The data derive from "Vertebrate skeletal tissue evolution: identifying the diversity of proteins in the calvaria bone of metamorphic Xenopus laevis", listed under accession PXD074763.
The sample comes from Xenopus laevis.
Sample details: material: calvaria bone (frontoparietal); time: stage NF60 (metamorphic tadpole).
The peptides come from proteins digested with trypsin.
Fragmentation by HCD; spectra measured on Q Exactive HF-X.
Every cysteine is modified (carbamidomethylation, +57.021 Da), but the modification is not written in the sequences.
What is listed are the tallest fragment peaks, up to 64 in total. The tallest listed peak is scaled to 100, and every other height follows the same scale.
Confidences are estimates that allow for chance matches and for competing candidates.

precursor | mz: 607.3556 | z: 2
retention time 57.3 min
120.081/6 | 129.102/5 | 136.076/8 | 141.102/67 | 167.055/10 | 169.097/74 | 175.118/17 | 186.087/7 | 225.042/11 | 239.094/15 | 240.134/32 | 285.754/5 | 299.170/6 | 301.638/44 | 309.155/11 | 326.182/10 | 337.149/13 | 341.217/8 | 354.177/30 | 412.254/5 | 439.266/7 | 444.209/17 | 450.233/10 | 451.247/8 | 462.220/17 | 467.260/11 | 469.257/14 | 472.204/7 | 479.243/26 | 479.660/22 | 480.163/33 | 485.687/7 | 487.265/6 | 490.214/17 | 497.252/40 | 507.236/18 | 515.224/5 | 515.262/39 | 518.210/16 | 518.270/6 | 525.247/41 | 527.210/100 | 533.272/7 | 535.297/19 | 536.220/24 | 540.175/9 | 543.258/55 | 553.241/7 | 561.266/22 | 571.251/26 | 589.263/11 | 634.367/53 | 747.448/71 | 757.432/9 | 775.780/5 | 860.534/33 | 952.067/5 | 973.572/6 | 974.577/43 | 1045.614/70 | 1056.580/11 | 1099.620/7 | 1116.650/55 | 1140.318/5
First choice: PAANLLVNVFR
Confidence in the match: 99%
Modified residues: none
Elemental formula: C56H92N16O14
Precursor error: -1.0 ppm
Explained intensity: 47%
Cleavage: one end was not made by the enzyme
Peaks accounted for: 169.10 b2 | 747.45 y6 | 1045.61 y9 | 141.10 a2 | 1116.65 y10 | 634.37 y5 | 974.58 y8 | 860.53 y7 | 240.13 b3 | 354.18 b4 | 535.30 y4 | 175.12 y1 | 337.15 b4-NH3 | 467.26 b5 | 326.18 a4 | 450.23 b5-NH3 | 341.22 NLL internal | 439.27 a5 | 186.09 AN internal | 1099.62 y10-NH3 | 518.27 y4-NH3 | 299.17 ANL internal | 120.08 immonium F | 412.25 ANLL internal